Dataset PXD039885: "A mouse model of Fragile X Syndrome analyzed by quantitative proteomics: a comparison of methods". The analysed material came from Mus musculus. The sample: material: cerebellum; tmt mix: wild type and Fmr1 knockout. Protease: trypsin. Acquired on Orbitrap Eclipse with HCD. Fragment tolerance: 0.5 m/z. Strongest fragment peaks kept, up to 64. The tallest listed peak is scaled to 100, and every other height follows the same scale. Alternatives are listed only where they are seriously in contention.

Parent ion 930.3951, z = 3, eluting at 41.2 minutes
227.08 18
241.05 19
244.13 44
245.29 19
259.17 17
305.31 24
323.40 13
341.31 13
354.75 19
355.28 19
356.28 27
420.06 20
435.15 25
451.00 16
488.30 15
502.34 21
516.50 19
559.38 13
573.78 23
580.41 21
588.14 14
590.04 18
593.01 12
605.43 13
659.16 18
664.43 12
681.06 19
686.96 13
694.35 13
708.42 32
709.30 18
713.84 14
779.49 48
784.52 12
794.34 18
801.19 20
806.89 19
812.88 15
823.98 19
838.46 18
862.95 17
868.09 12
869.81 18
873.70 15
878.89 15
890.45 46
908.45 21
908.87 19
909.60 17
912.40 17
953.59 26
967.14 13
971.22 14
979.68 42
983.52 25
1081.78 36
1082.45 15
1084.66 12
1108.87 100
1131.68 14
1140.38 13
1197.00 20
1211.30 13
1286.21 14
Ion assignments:
y3: 435.15
y6: 708.42
y7: 779.49
y8: 908.45
y9: 979.68
y10: 1108.87
b2: 580.41
b4: 838.46
b5: 953.59
b6: 1081.78
y8-H2O: 890.45
y6+i: 709.30
Peptide: [TMTpro]-M[Oxidation]QEEDQEEDQVEAEASADEMR
Posterior probability: 0.99
Calculated monoisotopic mass: 2788.1612 Da
Precursor error: +0.8 ppm
Explained intensity: 33%
Bond coverage: 10 of 20
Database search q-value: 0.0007
Protein: Calcium/calmodulin-dependent protein kinase type IV (Camk4, P08414)
Protein positions: 372-392